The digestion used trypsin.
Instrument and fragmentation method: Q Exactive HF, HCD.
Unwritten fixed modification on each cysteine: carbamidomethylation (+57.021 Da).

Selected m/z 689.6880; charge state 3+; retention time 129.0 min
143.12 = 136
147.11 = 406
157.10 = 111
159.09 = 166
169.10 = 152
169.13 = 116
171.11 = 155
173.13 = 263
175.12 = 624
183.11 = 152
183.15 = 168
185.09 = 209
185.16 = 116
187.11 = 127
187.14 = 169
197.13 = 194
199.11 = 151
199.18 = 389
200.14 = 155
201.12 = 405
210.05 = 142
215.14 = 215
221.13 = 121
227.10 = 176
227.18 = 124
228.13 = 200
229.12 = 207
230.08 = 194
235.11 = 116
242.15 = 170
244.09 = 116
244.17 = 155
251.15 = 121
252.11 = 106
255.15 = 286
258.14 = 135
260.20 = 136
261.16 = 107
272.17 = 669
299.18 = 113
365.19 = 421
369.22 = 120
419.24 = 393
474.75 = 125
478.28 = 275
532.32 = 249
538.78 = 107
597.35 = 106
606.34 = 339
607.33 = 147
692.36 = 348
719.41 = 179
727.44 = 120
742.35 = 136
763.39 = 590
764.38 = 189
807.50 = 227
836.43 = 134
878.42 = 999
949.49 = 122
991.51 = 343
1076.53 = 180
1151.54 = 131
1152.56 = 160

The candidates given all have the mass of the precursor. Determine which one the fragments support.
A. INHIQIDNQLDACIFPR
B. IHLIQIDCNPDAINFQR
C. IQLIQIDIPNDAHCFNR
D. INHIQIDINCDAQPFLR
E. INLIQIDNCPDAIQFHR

A; INHIQIDNQLDACIFPR. b and y ions matched to peaks: 16 for A, 2 for B, 2 for C, 7 for D and 2 for E.

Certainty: secure
Assignments:
175.12 → y_1
200.14 → a_2
201.12 → internal ID-CO
228.13 → b_2
229.12 → internal ID
230.08 → internal DN
242.15 → internal IQ
251.15 → internal HI
252.11 → internal NH
255.15 → y_2-NH3
272.17 → y_2
365.19 → b_3
419.24 → y_3
474.75 → b_8++
478.28 → b_4
532.32 → y_4
538.78 → b_9++
606.34 → b_5
692.36 → y_5
719.41 → b_6
763.39 → y_6
878.42 → y_7
991.51 → y_8
1076.53 → b_9